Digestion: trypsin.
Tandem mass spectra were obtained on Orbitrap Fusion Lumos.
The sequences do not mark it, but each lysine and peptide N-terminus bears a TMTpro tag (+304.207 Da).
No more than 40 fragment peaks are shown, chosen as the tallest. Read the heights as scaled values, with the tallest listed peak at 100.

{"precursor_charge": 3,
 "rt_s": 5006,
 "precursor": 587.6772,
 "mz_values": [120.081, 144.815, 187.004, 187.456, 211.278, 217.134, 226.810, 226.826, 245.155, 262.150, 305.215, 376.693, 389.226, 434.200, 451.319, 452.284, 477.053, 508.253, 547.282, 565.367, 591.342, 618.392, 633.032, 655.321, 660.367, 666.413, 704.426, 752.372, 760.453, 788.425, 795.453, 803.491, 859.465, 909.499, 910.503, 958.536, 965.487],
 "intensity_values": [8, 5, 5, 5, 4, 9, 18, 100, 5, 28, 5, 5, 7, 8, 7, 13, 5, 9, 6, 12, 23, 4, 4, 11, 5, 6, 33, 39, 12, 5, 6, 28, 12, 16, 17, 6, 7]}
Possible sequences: {"TGAGLVVAQILGN[Deamidated]SR": "confident, 98%"}
Modifications: deamidation on N13; Formula: C70[13C]7H134N20[15N]2O24; Error: -1.1 ppm; Share of listed intensity explained: 32%; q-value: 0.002; Measured neutral mass: 1760.010 Da; Order taken from the database: T1-G4, G12-N13, S14-R15
Peak assignments: 262.150 -> y2 | 305.215 -> tag ion | 434.200 -> y4 | 547.282 -> y5 | 591.342 -> b4 | 660.367 -> y6 | 704.426 -> b5 | 788.425 -> y7 | 803.491 -> b6 | 859.465 -> y8 | 958.536 -> y9